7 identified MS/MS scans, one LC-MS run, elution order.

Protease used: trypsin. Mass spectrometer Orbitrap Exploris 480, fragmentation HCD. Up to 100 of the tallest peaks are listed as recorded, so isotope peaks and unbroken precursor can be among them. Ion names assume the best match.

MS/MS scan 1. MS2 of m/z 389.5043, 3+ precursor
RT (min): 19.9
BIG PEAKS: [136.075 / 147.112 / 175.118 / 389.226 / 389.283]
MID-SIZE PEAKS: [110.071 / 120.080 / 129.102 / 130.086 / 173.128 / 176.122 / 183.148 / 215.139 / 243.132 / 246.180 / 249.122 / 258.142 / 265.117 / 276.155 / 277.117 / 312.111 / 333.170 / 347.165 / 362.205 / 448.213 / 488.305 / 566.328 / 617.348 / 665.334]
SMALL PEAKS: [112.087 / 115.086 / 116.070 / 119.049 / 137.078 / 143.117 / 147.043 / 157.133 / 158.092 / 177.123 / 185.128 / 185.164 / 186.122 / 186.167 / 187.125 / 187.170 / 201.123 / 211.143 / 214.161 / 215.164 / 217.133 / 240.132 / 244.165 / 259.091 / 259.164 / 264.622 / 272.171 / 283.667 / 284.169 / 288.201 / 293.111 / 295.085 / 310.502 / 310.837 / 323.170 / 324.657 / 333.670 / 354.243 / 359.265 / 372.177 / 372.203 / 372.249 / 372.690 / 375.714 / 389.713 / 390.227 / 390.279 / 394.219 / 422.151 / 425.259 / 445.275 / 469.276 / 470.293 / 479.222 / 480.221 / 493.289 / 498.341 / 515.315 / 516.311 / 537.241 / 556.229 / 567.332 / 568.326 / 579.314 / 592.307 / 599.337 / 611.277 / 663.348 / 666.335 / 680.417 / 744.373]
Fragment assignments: 175.118 -> y1 | 347.165 -> y3 | 448.213 -> y4 | 611.277 -> y5 | 312.111 -> b2 | 556.229 -> b4 | 158.092 -> y1-NH3 | 110.071 -> H immonium | 112.087 -> R-NH3 immonium | 120.080 -> F immonium | 136.075 -> Y immonium | 137.078 -> Y immonium isotope
Proposed sequence: C[+71.0371]HPFYTGDR [good]
Precursor neutral mass: 1165.491 Da

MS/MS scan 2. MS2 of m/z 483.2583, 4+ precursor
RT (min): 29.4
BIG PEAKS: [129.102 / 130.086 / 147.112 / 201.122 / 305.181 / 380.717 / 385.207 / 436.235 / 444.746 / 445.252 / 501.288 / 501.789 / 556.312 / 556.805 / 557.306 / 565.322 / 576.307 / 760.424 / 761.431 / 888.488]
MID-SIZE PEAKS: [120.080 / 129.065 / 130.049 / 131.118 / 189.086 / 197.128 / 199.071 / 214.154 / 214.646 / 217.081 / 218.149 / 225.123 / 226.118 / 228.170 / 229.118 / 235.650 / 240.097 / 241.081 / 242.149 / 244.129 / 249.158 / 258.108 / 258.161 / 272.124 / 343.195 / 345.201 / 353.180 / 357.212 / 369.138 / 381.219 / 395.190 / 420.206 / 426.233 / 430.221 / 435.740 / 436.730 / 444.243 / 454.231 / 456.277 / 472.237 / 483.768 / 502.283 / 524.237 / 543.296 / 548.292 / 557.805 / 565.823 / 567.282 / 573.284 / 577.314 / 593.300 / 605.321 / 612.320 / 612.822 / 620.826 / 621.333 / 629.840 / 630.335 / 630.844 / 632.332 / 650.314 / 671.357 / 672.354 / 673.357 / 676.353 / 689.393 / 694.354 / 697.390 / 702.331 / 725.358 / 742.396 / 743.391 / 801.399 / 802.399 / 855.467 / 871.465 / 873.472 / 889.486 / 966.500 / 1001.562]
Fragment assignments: 147.112 -> y1 | 218.149 -> y2 | 305.181 -> y3 | 420.206 -> y4 | 576.307 -> y5 | 689.393 -> y6 | 345.201 -> y6 2+ | 760.424 -> y7 | 380.717 -> y7 2+ | 888.488 -> y8 | 444.746 -> y8 2+ | 1001.562 -> y9 | 501.288 -> y9 2+ | 565.322 -> y10 2+ | 629.840 -> y11 2+ | 694.354 -> y12 2+ | 228.170 -> b2 | 343.195 -> b3 | 456.277 -> b4 | 672.354 -> b6 | 801.399 -> b7 | 129.102 -> y1-H2O | 130.086 -> y1-NH3 | 201.122 -> y2-NH3 | 743.391 -> y7-NH3 | 871.465 -> y8-NH3 | 435.740 -> y8-H2O 2+ | 436.235 -> y8-NH3 2+ | 556.312 -> y10-H2O 2+ | 556.805 -> y10-NH3 2+ | 620.826 -> y11-H2O 2+ | 612.320 -> b11-H2O 2+ | 189.086 -> int SE-CO | 199.071 -> int SE-H2O | 214.154 -> int QL-CO | 217.081 -> int SE | 229.118 -> int DL | 240.097 -> int EQ-H2O | 242.149 -> int QL | 244.129 -> int KD | 258.108 -> int EQ | 357.212 -> int KDL | 444.243 -> int KDLS | 381.219 -> y7 2+ isotope | 445.252 -> y8 2+ isotope | 501.789 -> y9 2+ isotope | 557.306 -> y10-NH3 2+ isotope | 557.805 -> y10-NH3 2+ 2nd isotope | 565.823 -> y10 2+ isotope | 577.314 -> y5 isotope | 612.822 -> b11-H2O 2+ isotope | 621.333 -> y11-H2O 2+ isotope | 673.357 -> b6 isotope | 761.431 -> y7 isotope | 802.399 -> b7 isotope | 889.486 -> y8 isotope
Proposed sequence: VKDLSEEQLQAIRDSAK [firm]
Chemical formula: C81H140N24O30 | Precursor neutral mass: 1929.004 Da

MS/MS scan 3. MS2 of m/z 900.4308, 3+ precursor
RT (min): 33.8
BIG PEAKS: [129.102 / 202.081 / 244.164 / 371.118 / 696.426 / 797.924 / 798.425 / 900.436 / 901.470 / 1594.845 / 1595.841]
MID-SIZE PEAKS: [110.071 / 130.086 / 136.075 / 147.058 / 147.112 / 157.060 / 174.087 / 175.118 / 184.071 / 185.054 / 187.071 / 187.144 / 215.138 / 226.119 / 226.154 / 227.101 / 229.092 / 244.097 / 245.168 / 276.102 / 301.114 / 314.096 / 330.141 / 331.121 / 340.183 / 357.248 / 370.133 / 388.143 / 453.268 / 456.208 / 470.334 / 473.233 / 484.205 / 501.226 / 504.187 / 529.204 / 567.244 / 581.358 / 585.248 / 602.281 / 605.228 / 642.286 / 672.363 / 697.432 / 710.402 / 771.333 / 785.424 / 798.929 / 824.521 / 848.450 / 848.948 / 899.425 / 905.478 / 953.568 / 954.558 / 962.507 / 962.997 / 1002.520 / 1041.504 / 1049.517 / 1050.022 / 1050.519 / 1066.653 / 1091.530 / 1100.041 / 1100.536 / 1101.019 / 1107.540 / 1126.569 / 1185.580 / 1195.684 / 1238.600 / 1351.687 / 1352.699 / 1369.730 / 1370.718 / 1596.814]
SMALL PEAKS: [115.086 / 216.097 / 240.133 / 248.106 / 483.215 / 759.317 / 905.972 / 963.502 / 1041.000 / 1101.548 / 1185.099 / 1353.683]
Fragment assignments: 147.112 -> y1 | 244.164 -> y2 | 357.248 -> y3 | 470.334 -> y4 | 696.426 -> y6 | 824.521 -> y7 | 953.568 -> y8 | 1066.653 -> y9 | 1195.684 -> y10 | 1369.730 -> y11 | 1594.845 -> y13 | 797.924 -> y13 2+ | 848.450 -> y14 2+ | 905.478 -> y15 2+ | 962.507 -> y16 2+ | 1049.517 -> y17 2+ | 1100.041 -> y18 2+ | 1185.099 -> y20 2+ | 202.081 -> b2 | 331.121 -> b3 | 388.143 -> b4 | 501.226 -> b5 | 602.281 -> b6 | 129.102 -> y1-H2O | 130.086 -> y1-NH3 | 226.154 -> y2-H2O | 581.358 -> y5-H2O | 1041.000 -> y17-NH3 2+ | 1091.530 -> y18-NH3 2+ | 184.071 -> b2-H2O | 185.054 -> b2-NH3 | 314.096 -> b3-NH3 | 370.133 -> b4-H2O | 371.118 -> b4-NH3 | 483.215 -> b5-H2O | 484.205 -> b5-NH3 | 585.248 -> b6-NH3 | 174.087 -> a2 | 473.233 -> a5 | 900.436 -> precursor 3+ | 187.071 -> int EG | 187.144 -> int LT-CO | 215.138 -> int LT | 216.097 -> int NT | 226.119 -> int PQ | 227.101 -> int PE | 229.092 -> int NN | 248.106 -> int TC[+71.0371]-CO | 276.102 -> int TC[+71.0371] | 301.114 -> int NEG | 330.141 -> int NNT | 340.183 -> int PEI | 453.268 -> int PEIL | 504.187 -> int TC[+71.0371]NN | 529.204 -> int PQC[+71.0371]E | 642.286 -> int PQC[+71.0371]EI | 771.333 -> int PQC[+71.0371]EIE | 245.168 -> y2 isotope | 697.432 -> y6 isotope | 798.425 -> y13 2+ isotope | 798.929 -> y13 2+ 2nd isotope | 848.948 -> y14 2+ isotope | 905.972 -> y15 2+ isotope | 1041.504 -> y17-NH3 2+ isotope | 1050.022 -> y17 2+ isotope | 1050.519 -> y17 2+ 2nd isotope | 1100.536 -> y18 2+ isotope | 1595.841 -> y13 isotope
Proposed sequence: SNEGLTC[+71.0371]NNTPQC[+71.0371]EIEKPEILPK [good]
Precursor neutral mass: 2698.271 Da

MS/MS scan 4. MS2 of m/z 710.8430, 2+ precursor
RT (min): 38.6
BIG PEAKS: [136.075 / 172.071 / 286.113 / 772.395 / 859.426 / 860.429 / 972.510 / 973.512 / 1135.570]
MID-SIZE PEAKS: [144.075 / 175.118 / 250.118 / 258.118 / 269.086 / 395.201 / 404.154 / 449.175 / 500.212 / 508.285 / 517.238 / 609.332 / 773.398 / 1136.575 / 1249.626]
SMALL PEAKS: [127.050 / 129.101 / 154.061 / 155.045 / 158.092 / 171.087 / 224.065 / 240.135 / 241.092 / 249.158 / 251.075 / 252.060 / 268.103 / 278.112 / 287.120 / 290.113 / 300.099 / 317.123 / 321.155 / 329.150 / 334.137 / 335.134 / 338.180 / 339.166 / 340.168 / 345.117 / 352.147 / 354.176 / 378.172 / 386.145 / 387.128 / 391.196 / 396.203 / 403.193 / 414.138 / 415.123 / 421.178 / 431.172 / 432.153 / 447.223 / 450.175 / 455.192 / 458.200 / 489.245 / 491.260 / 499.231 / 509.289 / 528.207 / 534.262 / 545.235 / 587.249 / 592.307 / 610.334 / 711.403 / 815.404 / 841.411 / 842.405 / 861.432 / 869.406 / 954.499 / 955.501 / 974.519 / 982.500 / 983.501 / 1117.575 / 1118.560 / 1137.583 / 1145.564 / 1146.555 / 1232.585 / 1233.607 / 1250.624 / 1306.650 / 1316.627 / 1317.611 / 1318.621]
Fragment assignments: 175.118 -> y1 | 338.180 -> y2 | 395.201 -> y3 | 508.285 -> y4 | 609.332 -> y5 | 772.395 -> y6 | 859.426 -> y7 | 972.510 -> y8 | 1135.570 -> y9 | 172.071 -> b2 | 286.113 -> b3 | 449.175 -> b4 | 158.092 -> y1-NH3 | 321.155 -> y2-NH3 | 378.172 -> y3-NH3 | 491.260 -> y4-NH3 | 592.307 -> y5-NH3 | 841.411 -> y7-H2O | 954.499 -> y8-H2O | 1232.585 -> y10-NH3 | 154.061 -> b2-H2O | 155.045 -> b2-NH3 | 268.103 -> b3-H2O | 269.086 -> b3-NH3 | 432.153 -> b4-NH3 | 545.235 -> b5-NH3 | 144.075 -> a2 | 258.118 -> a3 | 421.178 -> a4 | 250.118 -> int NY-CO | 278.112 -> int NY | 334.137 -> int SYT-H2O | 335.134 -> int GNY | 352.147 -> int SYT | 391.196 -> int NYL | 136.075 -> Y immonium | 287.120 -> b3 isotope | 396.203 -> y3 isotope | 450.175 -> b4 isotope | 509.289 -> y4 isotope | 610.334 -> y5 isotope | 773.398 -> y6 isotope | 860.429 -> y7 isotope | 861.432 -> y7 2nd isotope | 955.501 -> y8-H2O isotope | 973.512 -> y8 isotope | 974.519 -> y8 2nd isotope | 1136.575 -> y9 isotope | 1137.583 -> y9 2nd isotope
Proposed sequence: NGNYLSYTLGYR [firm]
Chemical formula: C64H93N17O20 | Precursor neutral mass: 1419.671 Da

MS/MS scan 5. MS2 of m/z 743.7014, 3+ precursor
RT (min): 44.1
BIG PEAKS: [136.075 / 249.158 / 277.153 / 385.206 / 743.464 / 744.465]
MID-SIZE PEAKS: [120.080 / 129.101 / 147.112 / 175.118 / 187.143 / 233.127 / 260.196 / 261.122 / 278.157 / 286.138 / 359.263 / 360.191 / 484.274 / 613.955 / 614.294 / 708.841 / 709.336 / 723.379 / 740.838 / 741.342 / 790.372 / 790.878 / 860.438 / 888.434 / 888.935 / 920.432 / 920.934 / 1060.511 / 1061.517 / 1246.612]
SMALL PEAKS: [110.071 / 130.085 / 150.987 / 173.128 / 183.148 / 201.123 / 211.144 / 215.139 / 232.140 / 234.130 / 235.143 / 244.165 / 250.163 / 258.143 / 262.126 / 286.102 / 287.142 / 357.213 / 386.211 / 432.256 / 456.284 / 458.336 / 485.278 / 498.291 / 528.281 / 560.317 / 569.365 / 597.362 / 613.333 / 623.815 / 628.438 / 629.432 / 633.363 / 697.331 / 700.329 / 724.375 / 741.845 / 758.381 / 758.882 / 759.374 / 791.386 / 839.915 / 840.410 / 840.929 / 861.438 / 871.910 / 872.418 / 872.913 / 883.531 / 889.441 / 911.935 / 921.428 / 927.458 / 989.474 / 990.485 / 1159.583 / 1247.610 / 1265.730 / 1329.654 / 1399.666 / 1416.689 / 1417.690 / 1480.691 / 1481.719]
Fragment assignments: 175.118 -> y1 | 232.140 -> y2 | 432.256 -> y4 | 560.317 -> y5 | 723.379 -> y6 | 860.438 -> y7 | 989.474 -> y8 | 1060.511 -> y9 | 1159.583 -> y10 | 1246.612 -> y11 | 623.815 -> y11 2+ | 697.331 -> y12 2+ | 1480.691 -> y13 | 740.838 -> y13 2+ | 790.372 -> y14 2+ | 871.910 -> y15 2+ | 920.432 -> y16 2+ | 277.153 -> b2 | 1329.654 -> y12-CH4SO | 1416.689 -> y13-CH4SO | 708.841 -> y13-CH4SO 2+ | 758.381 -> y14-CH4SO 2+ | 839.915 -> y15-CH4SO 2+ | 888.434 -> y16-CH4SO 2+ | 911.935 -> y16-NH3 2+ | 249.158 -> a2 | 173.128 -> int SL-CO | 183.148 -> int LP-CO | 201.123 -> int SL | 211.144 -> int LP | 233.127 -> int PY-CO | 258.143 -> int SVA | 261.122 -> int PY | 360.191 -> int PYV | 110.071 -> H immonium | 136.075 -> Y immonium | 234.130 -> int PY-CO isotope | 250.163 -> a2 isotope | 262.126 -> int PY isotope | 278.157 -> b2 isotope | 709.336 -> y13-CH4SO 2+ isotope | 724.375 -> y6 isotope | 741.342 -> y13 2+ isotope | 741.845 -> y13 2+ 2nd isotope | 758.882 -> y14-CH4SO 2+ isotope | 790.878 -> y14 2+ isotope | 791.386 -> y14 2+ 2nd isotope | 840.410 -> y15-CH4SO 2+ isotope | 861.438 -> y7 isotope | 872.418 -> y15 2+ isotope | 872.913 -> y15 2+ 2nd isotope | 888.935 -> y16-CH4SO 2+ isotope | 889.441 -> y16-CH4SO 2+ 2nd isotope | 920.934 -> y16 2+ isotope | 921.428 -> y16 2+ 2nd isotope | 990.485 -> y8 isotope | 1061.517 -> y9 isotope | 1247.610 -> y11 isotope | 1417.690 -> y13-CH4SO isotope
Proposed sequence: YLLPYVSM(+15.99)SVAEHYQSLGR [firm]
Chemical formula: C101H153N25O30S | Precursor neutral mass: 2228.082 Da

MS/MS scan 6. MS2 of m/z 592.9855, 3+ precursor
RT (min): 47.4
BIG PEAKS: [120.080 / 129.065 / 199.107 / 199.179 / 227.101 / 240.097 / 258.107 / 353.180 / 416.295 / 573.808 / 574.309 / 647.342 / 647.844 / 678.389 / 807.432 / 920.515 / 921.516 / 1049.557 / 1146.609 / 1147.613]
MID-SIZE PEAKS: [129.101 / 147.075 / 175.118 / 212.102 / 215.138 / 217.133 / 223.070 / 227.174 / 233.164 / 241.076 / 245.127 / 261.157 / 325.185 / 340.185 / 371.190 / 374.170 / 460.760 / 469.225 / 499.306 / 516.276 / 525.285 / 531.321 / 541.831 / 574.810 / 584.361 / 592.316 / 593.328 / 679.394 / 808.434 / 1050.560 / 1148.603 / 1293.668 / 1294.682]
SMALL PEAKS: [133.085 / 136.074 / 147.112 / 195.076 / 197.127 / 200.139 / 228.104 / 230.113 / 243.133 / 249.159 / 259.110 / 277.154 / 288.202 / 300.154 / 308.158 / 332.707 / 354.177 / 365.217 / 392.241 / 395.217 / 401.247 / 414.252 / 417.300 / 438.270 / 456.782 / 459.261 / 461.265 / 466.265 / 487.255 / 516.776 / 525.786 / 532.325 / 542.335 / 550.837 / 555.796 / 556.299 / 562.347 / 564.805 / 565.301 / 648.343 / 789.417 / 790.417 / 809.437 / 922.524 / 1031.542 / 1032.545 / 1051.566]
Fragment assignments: 175.118 -> y1 | 288.202 -> y2 | 416.295 -> y3 | 531.321 -> y4 | 678.389 -> y5 | 807.432 -> y6 | 920.515 -> y7 | 460.760 -> y7 2+ | 1049.557 -> y8 | 525.285 -> y8 2+ | 1146.609 -> y9 | 573.808 -> y9 2+ | 1293.668 -> y10 | 647.342 -> y10 2+ | 258.107 -> b2 | 371.190 -> b3 | 200.139 -> y3-NH3 2+ | 789.417 -> y6-H2O | 395.217 -> y6-H2O 2+ | 1031.542 -> y8-H2O | 516.276 -> y8-H2O 2+ | 564.805 -> y9-H2O 2+ | 240.097 -> b2-H2O | 353.180 -> b3-H2O | 466.265 -> b4-H2O | 230.113 -> a2 | 199.107 -> int PE-CO | 199.179 -> int II-CO | 215.138 -> int EI-CO | 217.133 -> int FP-CO | 227.101 -> int PE | 227.174 -> int II | 233.164 -> int IF-CO | 243.133 -> int EI | 245.127 -> int FP | 261.157 -> int IF | 340.185 -> int PEI | 374.170 -> int FPE | 469.225 -> int PEIE | 487.255 -> int IFPE | 120.080 -> F immonium | 228.104 -> int PE isotope | 259.110 -> b2 isotope | 417.300 -> y3 isotope | 461.265 -> y7 2+ isotope | 516.776 -> y8-H2O 2+ isotope | 525.786 -> y8 2+ isotope | 532.325 -> y4 isotope | 574.309 -> y9 2+ isotope | 574.810 -> y9 2+ 2nd isotope | 647.844 -> y10 2+ isotope | 648.343 -> y10 2+ 2nd isotope | 679.394 -> y5 isotope | 808.434 -> y6 isotope | 809.437 -> y6 2nd isotope | 921.516 -> y7 isotope | 922.524 -> y7 2nd isotope | 1032.545 -> y8-H2O isotope | 1050.560 -> y8 isotope | 1051.566 -> y8 2nd isotope | 1147.613 -> y9 isotope | 1294.682 -> y10 isotope
Proposed sequence: EQIIFPEIEFDKIR [firm]
Chemical formula: C83H129N19O24 | Precursor neutral mass: 1775.935 Da

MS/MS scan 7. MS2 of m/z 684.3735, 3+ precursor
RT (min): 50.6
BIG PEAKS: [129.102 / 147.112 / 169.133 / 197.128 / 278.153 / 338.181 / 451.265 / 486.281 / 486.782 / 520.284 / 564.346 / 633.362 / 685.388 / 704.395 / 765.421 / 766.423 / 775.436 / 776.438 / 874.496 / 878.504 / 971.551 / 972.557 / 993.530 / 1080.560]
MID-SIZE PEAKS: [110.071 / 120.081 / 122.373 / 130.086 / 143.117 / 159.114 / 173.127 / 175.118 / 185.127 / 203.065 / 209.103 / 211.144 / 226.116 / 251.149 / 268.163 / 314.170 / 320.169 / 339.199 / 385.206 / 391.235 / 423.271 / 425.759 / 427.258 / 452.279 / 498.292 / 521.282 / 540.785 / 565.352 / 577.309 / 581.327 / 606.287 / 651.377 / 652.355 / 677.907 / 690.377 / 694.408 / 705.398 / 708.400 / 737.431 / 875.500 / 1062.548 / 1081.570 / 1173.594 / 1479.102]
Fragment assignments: 147.112 -> y1 | 278.153 -> y2 | 391.235 -> y3 | 633.362 -> y5 | 704.395 -> y6 | 775.436 -> y7 | 874.496 -> y8 | 971.551 -> y9 | 486.281 -> y9 2+ | 338.181 -> b3 | 451.265 -> b4 | 564.346 -> b5 | 651.377 -> b6 | 708.400 -> b7 | 765.421 -> b8 | 878.504 -> b9 | 993.530 -> b10 | 1080.560 -> b11 | 540.785 -> b11 2+ | 129.102 -> y1-H2O | 130.086 -> y1-NH3 | 320.169 -> b3-H2O | 1062.548 -> b11-H2O | 173.127 -> a2 | 423.271 -> a4 | 737.431 -> a8 | 169.133 -> int PV-CO | 185.127 -> int AI | 197.128 -> int PV | 203.065 -> int DS | 251.149 -> int LH | 268.163 -> int PVA | 314.170 -> int AIE | 339.199 -> int PVAA | 385.206 -> int AAIE | 581.327 -> int PVAAIE | 110.071 -> H immonium | 486.782 -> y9 2+ isotope | 565.352 -> b5 isotope | 705.398 -> y6 isotope | 766.423 -> b8 isotope | 776.438 -> y7 isotope | 875.500 -> y8 isotope | 972.557 -> y9 isotope | 1081.570 -> b11 isotope
Proposed sequence: SLHLLSGGIDSPVAAIELMK [firm]
Chemical formula: C91H155N23O28S | Precursor neutral mass: 2050.099 Da